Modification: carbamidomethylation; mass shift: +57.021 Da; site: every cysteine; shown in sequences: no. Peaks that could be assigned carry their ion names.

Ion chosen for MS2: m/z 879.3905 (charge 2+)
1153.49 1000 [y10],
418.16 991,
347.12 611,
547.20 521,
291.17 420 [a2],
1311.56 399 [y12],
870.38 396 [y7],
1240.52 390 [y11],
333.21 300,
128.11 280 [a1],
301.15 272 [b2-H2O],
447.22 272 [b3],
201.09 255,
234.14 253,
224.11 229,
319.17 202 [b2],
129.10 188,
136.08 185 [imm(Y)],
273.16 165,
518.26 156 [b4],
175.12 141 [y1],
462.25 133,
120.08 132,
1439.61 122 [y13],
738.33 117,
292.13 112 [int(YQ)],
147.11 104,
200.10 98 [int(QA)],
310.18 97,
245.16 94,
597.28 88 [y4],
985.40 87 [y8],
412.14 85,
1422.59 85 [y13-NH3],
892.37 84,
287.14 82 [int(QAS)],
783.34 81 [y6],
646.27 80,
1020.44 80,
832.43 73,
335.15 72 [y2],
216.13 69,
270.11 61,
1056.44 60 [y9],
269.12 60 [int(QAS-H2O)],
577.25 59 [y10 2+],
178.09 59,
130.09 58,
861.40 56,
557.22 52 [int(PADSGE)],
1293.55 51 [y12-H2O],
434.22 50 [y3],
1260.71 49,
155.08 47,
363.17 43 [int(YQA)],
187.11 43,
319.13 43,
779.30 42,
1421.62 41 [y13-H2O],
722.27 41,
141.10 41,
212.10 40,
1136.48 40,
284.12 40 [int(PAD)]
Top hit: [Acetyl]-LYQASPADSGEYVCR (very high)
Mods: acetylation on the N-terminus
Formula: C75H112N20O27S
Theoretical neutral mass: 1756.7727 Da
Precursor error: -3.5 ppm
Share of listed intensity explained: 51%
Cleavages seen: 12 of 14
Source protein: Basement membrane-specific heparan sulfate proteoglycan core protein (HSPG2, P98160)
Organism: Homo sapiens
Observed mass: 1756.766 Da
Order not shown by the fragments: L1-Y2, G10-E11

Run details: Taxon: Homo sapiens. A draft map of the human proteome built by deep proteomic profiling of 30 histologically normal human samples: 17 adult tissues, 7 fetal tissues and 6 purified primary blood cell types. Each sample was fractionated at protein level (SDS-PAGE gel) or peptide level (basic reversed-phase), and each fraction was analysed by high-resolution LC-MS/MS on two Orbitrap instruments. Sample details: clinical group: histologically normal; time: adult; material: urinary bladder; extract: SDS-PAGE gel protein fractionation; method: gel fractionation, LTQ Orbitrap Elite; fraction: 15. Enzyme: trypsin. Peptide fragmentation: HCD.